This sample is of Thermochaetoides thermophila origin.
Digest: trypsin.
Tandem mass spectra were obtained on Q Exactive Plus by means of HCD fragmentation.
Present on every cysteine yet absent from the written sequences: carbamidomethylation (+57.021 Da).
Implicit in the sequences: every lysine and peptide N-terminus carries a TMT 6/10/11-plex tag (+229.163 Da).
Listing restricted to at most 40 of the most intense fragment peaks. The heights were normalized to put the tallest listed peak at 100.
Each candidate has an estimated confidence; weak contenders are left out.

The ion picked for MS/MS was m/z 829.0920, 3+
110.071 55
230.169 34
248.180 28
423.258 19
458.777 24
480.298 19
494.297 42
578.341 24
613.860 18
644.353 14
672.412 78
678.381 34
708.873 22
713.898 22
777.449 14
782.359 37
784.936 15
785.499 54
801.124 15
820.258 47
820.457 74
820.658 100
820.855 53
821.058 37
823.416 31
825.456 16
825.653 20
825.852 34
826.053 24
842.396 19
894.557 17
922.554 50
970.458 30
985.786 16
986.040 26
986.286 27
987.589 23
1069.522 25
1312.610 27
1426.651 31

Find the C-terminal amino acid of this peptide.
R = arginine.

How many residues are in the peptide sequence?
The peptide has 19 residues.

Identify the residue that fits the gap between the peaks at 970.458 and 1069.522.
The gap equals 99.064 and corresponds to valine (V), which has a residue mass of 99.068.

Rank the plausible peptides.
  IITDLHHNNEVQTYTTSNR | 99%

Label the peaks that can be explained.
110.071,imm(H)
230.169,intact tag
644.353,b9++
672.412,b4
708.873,b10++
782.359,y13++
785.499,b5
823.416,p-NH3+++
842.396,y7
894.557,a6
922.554,b6
970.458,y8
1069.522,y9
1312.610,y11
1426.651,y12

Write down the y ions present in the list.
y7, y8, y9, y11, y12 and y13.